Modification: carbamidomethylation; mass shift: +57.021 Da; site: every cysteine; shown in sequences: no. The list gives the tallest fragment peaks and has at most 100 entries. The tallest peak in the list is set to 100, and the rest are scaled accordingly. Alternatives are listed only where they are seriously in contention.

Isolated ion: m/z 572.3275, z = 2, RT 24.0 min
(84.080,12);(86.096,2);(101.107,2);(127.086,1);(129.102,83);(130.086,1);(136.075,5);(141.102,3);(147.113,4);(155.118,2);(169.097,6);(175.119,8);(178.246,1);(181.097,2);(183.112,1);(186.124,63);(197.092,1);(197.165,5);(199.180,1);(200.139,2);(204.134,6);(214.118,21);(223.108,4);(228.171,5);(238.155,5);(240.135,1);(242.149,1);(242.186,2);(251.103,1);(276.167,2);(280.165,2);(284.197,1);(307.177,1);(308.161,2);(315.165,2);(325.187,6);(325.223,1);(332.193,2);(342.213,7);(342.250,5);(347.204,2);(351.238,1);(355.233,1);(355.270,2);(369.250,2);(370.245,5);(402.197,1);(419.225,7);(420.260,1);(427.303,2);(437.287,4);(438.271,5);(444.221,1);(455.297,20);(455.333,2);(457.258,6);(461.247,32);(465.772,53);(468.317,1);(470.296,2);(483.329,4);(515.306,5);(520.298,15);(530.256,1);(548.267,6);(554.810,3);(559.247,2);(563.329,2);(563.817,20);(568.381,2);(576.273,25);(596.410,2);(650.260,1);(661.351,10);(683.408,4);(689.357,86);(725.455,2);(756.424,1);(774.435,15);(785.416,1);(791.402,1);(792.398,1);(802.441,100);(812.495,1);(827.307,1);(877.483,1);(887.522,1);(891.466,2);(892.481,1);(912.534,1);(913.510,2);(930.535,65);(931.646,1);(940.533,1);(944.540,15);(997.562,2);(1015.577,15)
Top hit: NVKIIDNATR
Probability: 0.99
Elemental formula: C48H86N16O16
Monoisotopic mass: 1142.6408 Da
Precursor error: -0.3 ppm
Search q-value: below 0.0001
Source protein: Trypsin (CUC04_01350, A0A2G9IF22)
Species: Prevotella intermedia
Stretches of unproven order: none
Interpreted peaks:
- 84.080: immonium K-NH3
- 86.096: immonium L/I
- 101.107: immonium K
- 175.119: y1
- 186.124: a2
- 197.092: b2-NH3
- 214.118: b2
- 228.171: internal VK
- 242.186: internal KI
- 276.167: y2
- 325.187: b3-NH3
- 342.213: b3
- 347.204: y3
- 355.270: internal KII
- 427.303: a4
- 437.287: b4-H2O
- 438.271: b4-NH3
- 444.221: y4-NH3
- 455.297: b4
- 457.258: y8-NH3²⁺
- 461.247: y4
- 465.772: y8²⁺
- 470.296: internal KIID
- 515.306: y9²⁺
- 559.247: y5-NH3
- 563.817: parent-NH3²⁺
- 568.381: b5
- 576.273: y5
- 683.408: b6
- 689.357: y6
- 785.416: y7-NH3
- 802.441: y7
- 912.534: y8-H2O
- 913.510: y8-NH3
- 930.535: y8
Looks chimeric with: KAGIILESQGK, 2+, precursor 572.34. Ions: y1 147.113, b2 200.139, y2 204.134, y3 332.193, b4 370.245, y4 419.225, b5 483.329, y5 548.267, b6 596.410, y6 661.351, b7 725.455, y7 774.435, y8 887.522, y9 944.540, b10 997.562, y10 1015.577

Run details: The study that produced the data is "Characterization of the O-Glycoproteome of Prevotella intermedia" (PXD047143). Taxon: Prevotella intermedia ATCC 25611 = DSM 20706. Cleaved with trypsin. Measurements were performed with Orbitrap Fusion Lumos as the instrument.